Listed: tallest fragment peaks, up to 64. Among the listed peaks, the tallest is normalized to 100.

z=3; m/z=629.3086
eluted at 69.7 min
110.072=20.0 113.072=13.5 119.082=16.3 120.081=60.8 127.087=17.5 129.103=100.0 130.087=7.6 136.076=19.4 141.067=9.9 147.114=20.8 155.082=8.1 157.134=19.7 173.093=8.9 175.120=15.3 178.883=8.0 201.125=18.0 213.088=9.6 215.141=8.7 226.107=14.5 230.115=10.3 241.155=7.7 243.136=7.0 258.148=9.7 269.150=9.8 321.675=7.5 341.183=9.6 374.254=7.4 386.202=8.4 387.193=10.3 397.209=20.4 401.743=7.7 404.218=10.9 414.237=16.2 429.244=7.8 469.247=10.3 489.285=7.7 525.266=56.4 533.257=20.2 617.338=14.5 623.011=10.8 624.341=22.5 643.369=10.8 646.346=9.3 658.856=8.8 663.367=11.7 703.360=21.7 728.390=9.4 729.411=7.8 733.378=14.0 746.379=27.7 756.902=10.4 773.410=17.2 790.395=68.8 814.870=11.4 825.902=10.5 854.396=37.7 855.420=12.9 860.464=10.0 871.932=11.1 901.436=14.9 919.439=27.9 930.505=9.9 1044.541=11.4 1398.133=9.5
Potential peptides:
* (+26.02)-LEQQVDDLEGSLEQEK - very likely
Modifications: an acetaldehyde adduct on the N-terminus
Monoisotopic mass: 1884.8953 Da
Precursor mass error: +4.6 ppm
Explained intensity: 44%
Backbone bonds with an ion: 12 of 15
Observed mass: 1884.904 Da
Peaks accounted for:
y1-H2O: 129.103
y7: 790.395
b4: 525.266
b7: 854.396
y8: 919.439
b5: 624.341
y1: 147.114
b3: 397.209
y4: 533.257
y8-H2O: 901.436
y6: 733.378
y3: 404.218
y3-NH3: 387.193
b2: 269.150
y2-H2O: 258.148
y5: 646.346
y3-H2O: 386.202
a2: 241.155
y1-NH3: 130.087

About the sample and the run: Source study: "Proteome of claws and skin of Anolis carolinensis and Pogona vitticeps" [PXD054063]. The study covers Anolis carolinensis and Pogona vitticeps. Sample conditions: material: back skin. Proteolytic enzyme: trypsin. The instrument in this experiment was Orbitrap Exploris 480; ions were fragmented by HCD.